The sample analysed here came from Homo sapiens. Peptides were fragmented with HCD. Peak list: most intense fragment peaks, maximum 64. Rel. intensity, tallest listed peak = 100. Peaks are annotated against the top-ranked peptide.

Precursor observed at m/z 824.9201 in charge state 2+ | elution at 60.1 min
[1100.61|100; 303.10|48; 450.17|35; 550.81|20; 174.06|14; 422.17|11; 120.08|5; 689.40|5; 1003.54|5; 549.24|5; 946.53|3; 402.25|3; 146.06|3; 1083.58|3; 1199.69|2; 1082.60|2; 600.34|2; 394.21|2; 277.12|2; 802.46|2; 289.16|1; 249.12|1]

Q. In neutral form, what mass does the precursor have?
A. Neutral mass: 1647.826 Da; formula: (m/z − 1.00728) × 2.

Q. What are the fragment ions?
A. 289.16 = y2 | 402.25 = y3 | 689.40 = y6 | 946.53 = y9 | 1003.54 = y10 | 1100.61 = y11 | 550.81 = y11²⁺ | 1199.69 = y12 | 600.34 = y12²⁺ | 174.06 = b1 | 303.10 = b2 | 450.17 = b3 | 549.24 = b4 | 1082.60 = y11-H2O | 1083.58 = y11-NH3 | 146.06 = a1 | 422.17 = a3 | 249.12 = internal-EF-CO | 277.12 = internal-EF | 120.08 = F immonium

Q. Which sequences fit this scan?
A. [Acetyl]-MEFVPGGSISSIINR
Estimated confidence: confident

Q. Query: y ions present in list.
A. y2, y3, y6, y9, y10, y11 and y12.